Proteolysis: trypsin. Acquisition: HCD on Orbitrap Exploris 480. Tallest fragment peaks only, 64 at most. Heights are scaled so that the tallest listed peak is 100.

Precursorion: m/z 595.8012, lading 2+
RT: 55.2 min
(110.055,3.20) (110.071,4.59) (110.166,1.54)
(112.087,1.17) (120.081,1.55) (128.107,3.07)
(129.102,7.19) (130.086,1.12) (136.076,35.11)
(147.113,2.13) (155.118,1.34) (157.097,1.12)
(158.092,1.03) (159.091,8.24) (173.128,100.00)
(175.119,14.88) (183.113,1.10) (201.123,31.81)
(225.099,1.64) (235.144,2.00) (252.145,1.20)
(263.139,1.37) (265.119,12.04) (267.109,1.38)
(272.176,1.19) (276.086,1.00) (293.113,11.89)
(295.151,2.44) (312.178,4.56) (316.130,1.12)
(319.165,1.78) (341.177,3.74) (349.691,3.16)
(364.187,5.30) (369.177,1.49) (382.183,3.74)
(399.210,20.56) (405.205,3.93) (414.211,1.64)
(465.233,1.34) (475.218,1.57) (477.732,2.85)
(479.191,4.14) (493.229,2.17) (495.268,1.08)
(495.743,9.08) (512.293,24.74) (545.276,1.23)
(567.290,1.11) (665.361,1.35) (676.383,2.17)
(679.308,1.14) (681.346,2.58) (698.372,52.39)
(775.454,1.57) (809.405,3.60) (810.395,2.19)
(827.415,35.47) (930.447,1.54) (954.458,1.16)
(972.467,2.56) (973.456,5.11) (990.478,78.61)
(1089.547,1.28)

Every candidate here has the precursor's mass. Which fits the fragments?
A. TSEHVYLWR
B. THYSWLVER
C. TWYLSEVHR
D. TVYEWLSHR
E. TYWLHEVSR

Pick D, TVYEWLSHR.

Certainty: near certain, 99%
Annotation: 175.119: y1; 312.178: y2; 399.210: y3; 512.293: y4; 698.372: y5; 349.691: y5 2+; 827.415: y6; 414.211: y6 2+; 990.478: y7; 495.743: y7 2+; 1089.547: y8; 545.276: y8 2+; 201.123: b2; 364.187: b3; 493.229: b4; 679.308: b5; 158.092: y1-NH3; 295.151: y2-NH3; 382.183: y3-NH3; 495.268: y4-NH3; 681.346: y5-NH3; 341.177: y5-NH3 2+; 809.405: y6-H2O; 810.395: y6-NH3; 405.205: y6-H2O 2+; 972.467: y7-H2O; 973.456: y7-NH3; 183.113: b2-H2O; 475.218: b4-H2O; 173.128: a2; 465.233: a4; 225.099: internal SH; 235.144: internal VY-CO; 263.139: internal VY; 265.119: internal YE-CO; 293.113: internal YE; 316.130: internal EW; 479.191: internal YEW; 110.071: Imm-H; 112.087: Imm-R-NH3; 136.076: Imm-Y; 159.091: Imm-W